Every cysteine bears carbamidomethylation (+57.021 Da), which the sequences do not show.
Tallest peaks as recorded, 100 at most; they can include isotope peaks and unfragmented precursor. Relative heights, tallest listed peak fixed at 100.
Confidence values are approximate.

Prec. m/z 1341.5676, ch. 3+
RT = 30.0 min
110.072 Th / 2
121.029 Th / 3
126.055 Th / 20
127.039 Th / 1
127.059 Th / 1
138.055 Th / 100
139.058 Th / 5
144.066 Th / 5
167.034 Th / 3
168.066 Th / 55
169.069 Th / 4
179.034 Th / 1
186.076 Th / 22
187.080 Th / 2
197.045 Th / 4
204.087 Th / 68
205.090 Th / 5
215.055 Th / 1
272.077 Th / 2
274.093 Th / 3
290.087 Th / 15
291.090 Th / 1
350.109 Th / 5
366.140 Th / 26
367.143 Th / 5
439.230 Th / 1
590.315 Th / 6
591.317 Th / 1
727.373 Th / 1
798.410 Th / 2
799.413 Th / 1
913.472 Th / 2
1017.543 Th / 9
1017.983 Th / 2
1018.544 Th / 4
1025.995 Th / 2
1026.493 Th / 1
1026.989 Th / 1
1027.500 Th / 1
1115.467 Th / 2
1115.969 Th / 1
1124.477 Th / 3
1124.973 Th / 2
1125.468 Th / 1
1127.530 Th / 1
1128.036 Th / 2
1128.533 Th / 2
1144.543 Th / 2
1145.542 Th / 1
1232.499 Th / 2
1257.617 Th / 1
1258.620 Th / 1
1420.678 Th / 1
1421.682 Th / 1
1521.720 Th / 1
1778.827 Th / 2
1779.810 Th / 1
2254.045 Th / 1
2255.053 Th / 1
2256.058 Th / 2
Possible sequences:
  SSLNQTYICSVAHPASSTK plus an N-glycan near 1972 Da; its composition is open | 0.90
Measured neutral mass: 4021.681 Da
Peak identities:
ion	m/z
immonium H	110.072
ox HexNAc fragment	138.055
ox HexNAc fragment M+1	139.058
ox HexNAc fragment	144.066
ox HexNAc-2H2O	168.066
ox HexNAc-2H2O M+1	169.069
ox HexNAc-H2O	186.076
ox HexNAc-H2O M+1	187.080
ox HexNAc	204.087
ox HexNAc M+1	205.090
ox HexHexNAc	366.140
ox HexHexNAc M+1	367.143
y6	590.315
y6 M+1	591.317
y7	727.373
y8	798.410
y8 M+1	799.413
Y0(2+)	1025.995
Y0(2+) M+1	1026.493
Y0(2+) M+2	1026.989
y11-17	1127.530
y11-17 M+1	1128.533
y11	1144.543
y11 M+1	1145.542
y12	1257.617
y12 M+1	1258.620
y13	1420.678
y13 M+1	1421.682
y14	1521.720
Y1	2254.045
Y1 M+1	2255.053
Y1 M+2	2256.058

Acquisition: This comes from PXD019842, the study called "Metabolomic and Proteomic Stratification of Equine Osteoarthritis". The sample under study is from Equus caballus. Enzymatic digestion was performed using trypsin. For these measurements the instrument was Q Exactive.